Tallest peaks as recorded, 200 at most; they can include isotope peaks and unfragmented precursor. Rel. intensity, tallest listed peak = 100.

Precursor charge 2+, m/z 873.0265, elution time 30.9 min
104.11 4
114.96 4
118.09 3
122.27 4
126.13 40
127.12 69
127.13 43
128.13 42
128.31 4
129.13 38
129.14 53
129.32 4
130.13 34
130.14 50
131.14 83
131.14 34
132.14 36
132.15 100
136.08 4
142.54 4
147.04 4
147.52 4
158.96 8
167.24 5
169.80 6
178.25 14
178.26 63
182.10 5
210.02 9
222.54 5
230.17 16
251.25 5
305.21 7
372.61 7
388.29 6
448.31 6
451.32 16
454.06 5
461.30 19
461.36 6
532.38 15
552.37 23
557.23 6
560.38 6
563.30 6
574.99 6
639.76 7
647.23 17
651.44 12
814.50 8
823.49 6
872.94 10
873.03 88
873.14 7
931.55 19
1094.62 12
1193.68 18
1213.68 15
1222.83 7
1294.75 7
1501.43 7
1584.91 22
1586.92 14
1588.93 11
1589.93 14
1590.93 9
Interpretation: VK(+304.21)VGNEYVTK(+304.21) 0.99
Modifications: a TMTpro tag on K2 and a TMTpro tag on K10
Error: +0.2 ppm
Bond coverage: 6 of 9
Observed mass: 1744.038 Da
Stretches of unproven order: V3-E6
Marked peaks: 132.15 reporter ion, 873.03 precursor++, 131.14 reporter ion, 127.12 reporter ion, 129.14 reporter ion, 130.14 reporter ion, 127.13 reporter ion, 128.13 reporter ion, 126.13 reporter ion, 129.13 reporter ion, 132.14 reporter ion, 130.13 reporter ion, 131.14 reporter ion, 552.37 y2, 931.55 b6, 1193.68 b8, 451.32 y1, 1213.68 y8, 532.38 b2, 651.44 y3, 1094.62 b7, 814.50 y4, 305.21 cleaved tag, 823.49 y9++, 136.08 immonium Y

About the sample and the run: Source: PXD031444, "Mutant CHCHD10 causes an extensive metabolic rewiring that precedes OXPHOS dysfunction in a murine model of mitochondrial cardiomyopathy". The sample was prepared from Mus musculus. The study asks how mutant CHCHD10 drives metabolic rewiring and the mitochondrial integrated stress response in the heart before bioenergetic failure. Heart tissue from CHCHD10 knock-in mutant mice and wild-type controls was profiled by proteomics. The sample: material: heart. Proteolysis was carried out with trypsin. Precursors were fragmented using HCD; instrument: Orbitrap Fusion Lumos.